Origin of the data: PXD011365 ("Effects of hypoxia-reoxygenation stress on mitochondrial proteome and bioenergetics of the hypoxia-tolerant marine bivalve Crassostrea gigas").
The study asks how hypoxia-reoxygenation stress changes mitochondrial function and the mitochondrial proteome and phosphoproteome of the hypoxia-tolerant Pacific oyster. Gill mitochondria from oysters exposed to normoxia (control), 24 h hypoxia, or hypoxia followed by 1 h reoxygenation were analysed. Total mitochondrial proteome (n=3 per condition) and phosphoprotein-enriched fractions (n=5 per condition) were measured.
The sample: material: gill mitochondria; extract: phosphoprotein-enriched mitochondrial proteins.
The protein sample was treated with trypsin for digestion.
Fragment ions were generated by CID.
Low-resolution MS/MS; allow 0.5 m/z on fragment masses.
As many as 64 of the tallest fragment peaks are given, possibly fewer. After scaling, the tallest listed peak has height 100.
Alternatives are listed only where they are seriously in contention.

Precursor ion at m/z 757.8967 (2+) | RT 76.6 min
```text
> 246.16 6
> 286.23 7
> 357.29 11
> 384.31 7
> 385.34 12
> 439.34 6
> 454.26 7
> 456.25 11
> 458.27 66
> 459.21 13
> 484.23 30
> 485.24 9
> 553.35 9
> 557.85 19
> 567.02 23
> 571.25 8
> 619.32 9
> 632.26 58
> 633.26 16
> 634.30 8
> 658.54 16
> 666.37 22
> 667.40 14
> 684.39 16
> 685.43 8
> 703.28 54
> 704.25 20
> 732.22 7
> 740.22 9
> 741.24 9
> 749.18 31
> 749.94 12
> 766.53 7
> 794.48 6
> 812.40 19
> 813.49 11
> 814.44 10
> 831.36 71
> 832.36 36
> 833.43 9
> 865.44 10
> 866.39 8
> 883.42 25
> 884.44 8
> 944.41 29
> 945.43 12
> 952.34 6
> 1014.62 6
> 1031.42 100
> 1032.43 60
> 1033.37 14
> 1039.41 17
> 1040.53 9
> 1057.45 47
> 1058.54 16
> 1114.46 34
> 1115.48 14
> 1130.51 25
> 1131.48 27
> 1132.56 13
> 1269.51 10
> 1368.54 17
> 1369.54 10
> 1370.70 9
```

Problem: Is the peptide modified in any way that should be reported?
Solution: Yes, it is modified: propionamide on C10.

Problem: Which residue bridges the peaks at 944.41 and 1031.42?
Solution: Measured gap 87.01 versus residue mass 87.03: a match to serine (S).

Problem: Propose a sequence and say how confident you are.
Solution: LGDVVSIQAC(+71.04)PDVK
P(correct): 0.90

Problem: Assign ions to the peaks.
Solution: y2 (246.16); y4 (458.27); y5 (632.26); y6 (703.28); y7 (831.36); y8 (944.41); y9 (1031.42); y10 (1130.51); b3 (286.23); b5 (484.23); b6 (571.25); b7 (684.39); b8 (812.40); b9 (883.42); b10 (1057.45); b12 (1269.51); b13 (1368.54); b6-H2O (553.35); b7-H2O (666.37); b8-H2O (794.48); b9-H2O (865.44); b10-H2O (1039.41); a5 (456.25); p-H2O^2+ (749.18); y4 isotope (459.21); b5 isotope (485.24); y5 isotope (633.26); b7 isotope (685.43); y6 isotope (704.25); b8 isotope (813.49); y7 isotope (832.36); b9 isotope (884.44); y8 isotope (945.43); y9 isotope (1032.43); b10-H2O isotope (1040.53); b10 isotope (1058.54); b13 isotope (1369.54)

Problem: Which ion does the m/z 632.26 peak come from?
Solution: Ion y5 is the peak at m/z 632.26: the last 5 residues (CPDVK), charge 1+.

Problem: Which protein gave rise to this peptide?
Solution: vesicle-fusing ATPase (CGI_10015152, K1PVA1), residues 93 to 106; the same sequence is also encoded elsewhere (other genes: 2).

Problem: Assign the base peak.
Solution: At m/z 1031.42: y9, corresponding to the last 9 residues (SIQACPDVK), charge 1+.